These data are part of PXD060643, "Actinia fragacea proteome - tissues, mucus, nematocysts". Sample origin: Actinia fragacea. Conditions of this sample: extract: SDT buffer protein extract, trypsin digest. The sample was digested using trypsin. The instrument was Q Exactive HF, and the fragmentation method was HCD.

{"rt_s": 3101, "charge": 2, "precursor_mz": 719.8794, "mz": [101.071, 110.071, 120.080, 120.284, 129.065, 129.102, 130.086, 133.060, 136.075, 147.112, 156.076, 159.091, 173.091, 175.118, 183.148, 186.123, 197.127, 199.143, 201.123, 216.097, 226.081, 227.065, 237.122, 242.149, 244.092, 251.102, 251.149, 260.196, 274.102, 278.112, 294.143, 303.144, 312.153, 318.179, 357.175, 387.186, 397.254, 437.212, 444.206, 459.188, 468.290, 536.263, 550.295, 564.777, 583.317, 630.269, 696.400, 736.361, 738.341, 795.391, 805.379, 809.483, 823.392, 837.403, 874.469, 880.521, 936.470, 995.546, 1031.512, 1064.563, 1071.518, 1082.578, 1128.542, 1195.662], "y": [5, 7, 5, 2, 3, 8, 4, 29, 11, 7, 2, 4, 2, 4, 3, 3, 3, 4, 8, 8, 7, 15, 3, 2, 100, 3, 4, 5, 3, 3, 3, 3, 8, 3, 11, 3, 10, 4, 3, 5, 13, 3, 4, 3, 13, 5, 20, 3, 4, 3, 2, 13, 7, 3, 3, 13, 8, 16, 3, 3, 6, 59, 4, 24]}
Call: DQISDAILDAHLK
Confidence: 99%
Modified residues: none
Calculated monoisotopic mass: 1437.7464 Da
Precursor error: -1.5 ppm
Explained intensity: 71%
Cleavages seen: 11 of 12
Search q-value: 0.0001
Precursor neutral mass: 1437.744 Da
Order taken from the database: D1-Q2
What each peak is:
101.071	imm(Q)
110.071	imm(H)
129.102	y1-18
130.086	y1-17
147.112	y1
201.123	IS internal
216.097	a2
226.081	b2-18
227.065	b2-17
242.149	QI internal
244.092	b2
251.149	HL internal
260.196	y2
274.102	SDA internal
357.175	b3
387.186	ISDA internal
397.254	y3
437.212	LDAH internal
444.206	b4
468.290	y4
583.317	y5
630.269	b6
696.400	y6
809.483	y7
880.521	y8
995.546	y9
1064.563	y10-18
1082.578	y10
1195.662	y11